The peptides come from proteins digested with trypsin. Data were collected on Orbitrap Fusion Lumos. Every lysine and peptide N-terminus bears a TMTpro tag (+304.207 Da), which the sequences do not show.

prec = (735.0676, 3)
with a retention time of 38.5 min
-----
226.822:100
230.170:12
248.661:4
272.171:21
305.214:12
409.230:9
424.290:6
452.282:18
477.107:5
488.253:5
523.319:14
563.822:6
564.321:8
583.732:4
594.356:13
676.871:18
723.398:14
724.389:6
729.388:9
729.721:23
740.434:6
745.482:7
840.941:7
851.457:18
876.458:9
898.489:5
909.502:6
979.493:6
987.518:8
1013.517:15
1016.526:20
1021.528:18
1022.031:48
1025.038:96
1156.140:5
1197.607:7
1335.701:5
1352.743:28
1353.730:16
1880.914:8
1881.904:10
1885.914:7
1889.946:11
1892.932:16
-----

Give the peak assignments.
| m/z | ion |
|---|---|
| 272.171 | y2 |
| 305.214 | intact tag |
| 409.230 | y3 |
| 424.290 | a1 |
| 452.282 | b1 |
| 523.319 | b2 |
| 563.822 | y7++ |
| 564.321 | y7++ 13C |
| 594.356 | b3 |
| 676.871 | y9++ |
| 723.398 | b4 |
| 729.388 | p-NH3+++ |
| 729.721 | p-NH3+++ 13C |
| 840.941 | y12++ |
| 851.457 | b5 |
| 876.458 | y13++ |
| 1335.701 | y9-NH3 |
| 1352.743 | y9 |

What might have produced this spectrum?
FAAEQPENGKNHPR - confident

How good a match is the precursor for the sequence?
The expected m/z is 735.0670, making the error +0.9 ppm.

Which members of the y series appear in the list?
y2, y3, y7, y9, y12 and y13.